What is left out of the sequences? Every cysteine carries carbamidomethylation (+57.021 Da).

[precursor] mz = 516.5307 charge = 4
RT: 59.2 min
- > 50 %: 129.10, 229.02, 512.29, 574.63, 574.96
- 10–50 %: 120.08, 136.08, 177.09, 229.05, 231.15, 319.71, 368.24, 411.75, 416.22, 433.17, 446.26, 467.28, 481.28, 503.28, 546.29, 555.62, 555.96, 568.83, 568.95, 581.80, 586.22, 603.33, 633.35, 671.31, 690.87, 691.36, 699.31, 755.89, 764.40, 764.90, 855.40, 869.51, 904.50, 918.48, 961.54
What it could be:
  KKRGAPPSSNIEDFHGLLP	99%
Molecular formula: C92H147N27O27
Calculated mass: 2062.0960 Da
Bonds covered: 11 of 18
Ions assigned:
120.08: imm F
129.10: b2(2+)
319.71: b6(2+)
368.24: b7(2+)
411.75: b8(2+)
446.26: b9-H2O(2+)
503.28: b10-H2O(2+)
512.29: b10(2+)
555.62: b15(3+)
555.96: b15(3+) iso1
568.83: b11(2+)
574.63: b16(3+)
574.96: b16(3+) iso1
633.35: b12(2+)
690.87: b13(2+)
755.89: b14-NH3(2+)
764.40: b14(2+)
764.90: b14(2+) iso1

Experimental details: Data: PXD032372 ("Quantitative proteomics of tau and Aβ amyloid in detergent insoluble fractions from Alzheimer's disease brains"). Sample source (organism): Homo sapiens. Sample details: material: frontal cortex; clinical group: Alzheimer's disease. Enzyme used for proteolysis: Lys-N. Instrument and fragmentation method: Orbitrap Eclipse, HCD.